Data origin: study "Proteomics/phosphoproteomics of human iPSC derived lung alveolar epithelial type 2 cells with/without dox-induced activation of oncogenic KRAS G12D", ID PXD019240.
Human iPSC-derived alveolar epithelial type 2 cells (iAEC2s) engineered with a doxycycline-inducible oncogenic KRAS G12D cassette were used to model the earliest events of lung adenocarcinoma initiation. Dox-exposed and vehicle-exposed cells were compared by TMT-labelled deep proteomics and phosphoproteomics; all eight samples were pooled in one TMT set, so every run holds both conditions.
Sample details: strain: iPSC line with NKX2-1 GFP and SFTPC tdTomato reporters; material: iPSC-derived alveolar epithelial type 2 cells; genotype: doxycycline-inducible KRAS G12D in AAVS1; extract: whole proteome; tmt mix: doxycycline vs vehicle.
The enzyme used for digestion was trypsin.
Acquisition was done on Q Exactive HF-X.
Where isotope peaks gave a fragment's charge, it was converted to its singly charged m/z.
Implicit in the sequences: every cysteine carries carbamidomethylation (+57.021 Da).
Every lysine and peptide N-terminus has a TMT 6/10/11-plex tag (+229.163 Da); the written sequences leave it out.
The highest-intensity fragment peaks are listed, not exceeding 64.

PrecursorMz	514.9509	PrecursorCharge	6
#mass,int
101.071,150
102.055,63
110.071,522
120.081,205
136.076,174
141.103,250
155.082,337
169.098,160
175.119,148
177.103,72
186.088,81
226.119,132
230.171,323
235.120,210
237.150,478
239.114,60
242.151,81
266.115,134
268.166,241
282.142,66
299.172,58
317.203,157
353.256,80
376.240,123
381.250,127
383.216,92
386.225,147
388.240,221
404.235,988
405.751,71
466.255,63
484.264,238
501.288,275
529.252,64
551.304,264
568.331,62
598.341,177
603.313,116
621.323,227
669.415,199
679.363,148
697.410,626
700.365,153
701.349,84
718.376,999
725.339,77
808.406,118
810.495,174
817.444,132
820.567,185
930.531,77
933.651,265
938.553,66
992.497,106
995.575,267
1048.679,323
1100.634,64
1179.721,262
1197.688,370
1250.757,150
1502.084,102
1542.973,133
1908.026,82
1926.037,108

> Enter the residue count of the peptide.
28 residues in total.

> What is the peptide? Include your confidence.
1. SSPPVLQGPAPAGFSQHPGLLVPHTHAR (99%)

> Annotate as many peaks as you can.
175.119: y1+
383.216: y3+
484.264: y4+
621.323: y5+
718.376: y6+
817.444: y7+
930.531: y8+
1100.634: y10+
1197.688: y11+
317.203: b1+
404.235: b2+
501.288: b3+
598.341: b4+
697.410: b5+
810.495: b6+
938.553: b7+
995.575: b8+
466.255: y4-H2O+
603.313: y5-H2O+
700.365: y6-H2O+
701.349: y6-NH3+
386.225: b2-H2O+
376.240: a2+
669.415: a5+
141.103: int(PA-CO)
155.082: int(GP)
169.098: int(PA)
186.088: int(QG)
226.119: int(GPA)
235.120: int(HP)
239.114: int(HT)
242.151: int(LQ)
268.166: int(PGL)
299.172: int(LQG)
381.250: int(PGLL)
101.071: immonium Q
110.071: immonium H
120.081: immonium F
230.171: cleaved tag